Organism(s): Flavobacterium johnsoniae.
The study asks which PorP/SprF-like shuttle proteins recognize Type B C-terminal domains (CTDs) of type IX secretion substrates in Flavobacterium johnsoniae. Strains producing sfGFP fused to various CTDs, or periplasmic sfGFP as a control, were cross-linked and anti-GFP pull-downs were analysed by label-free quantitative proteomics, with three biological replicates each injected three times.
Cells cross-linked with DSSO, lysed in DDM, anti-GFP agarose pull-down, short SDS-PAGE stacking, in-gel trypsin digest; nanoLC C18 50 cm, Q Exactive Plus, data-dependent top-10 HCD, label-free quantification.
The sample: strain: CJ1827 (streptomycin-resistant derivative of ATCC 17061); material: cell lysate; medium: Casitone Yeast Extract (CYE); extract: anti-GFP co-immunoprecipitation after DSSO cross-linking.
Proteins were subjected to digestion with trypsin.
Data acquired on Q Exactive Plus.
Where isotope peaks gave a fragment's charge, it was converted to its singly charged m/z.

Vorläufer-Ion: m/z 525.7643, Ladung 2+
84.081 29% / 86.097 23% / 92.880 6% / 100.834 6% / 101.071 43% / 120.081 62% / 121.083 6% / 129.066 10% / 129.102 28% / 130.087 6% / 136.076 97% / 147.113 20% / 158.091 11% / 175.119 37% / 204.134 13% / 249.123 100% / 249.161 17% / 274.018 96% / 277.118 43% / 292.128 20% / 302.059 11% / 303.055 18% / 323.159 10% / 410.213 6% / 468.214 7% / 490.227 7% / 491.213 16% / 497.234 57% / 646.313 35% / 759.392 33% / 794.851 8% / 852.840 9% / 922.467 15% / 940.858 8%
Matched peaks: 147.113 = y1+ +K, 204.134 = y2+ +G, 646.313 = y5+ +E[Carbamidomethyl]QQ, 759.392 = y6+ +I, 922.467 = y7+ +Y, 129.066 = b2+ +GA, 292.128 = b3+ +Y, 129.102 = y1-H2O+, 130.087 = y1-NH3+, 101.071 = a2+, 84.081 = imm(K-NH3), 86.097 = imm(L/I), 136.076 = imm(Y)
Peptide call: GAYIE[Carbamidomethyl]QQGK
Match probability: 0.70
Observed mass: 1049.514 Da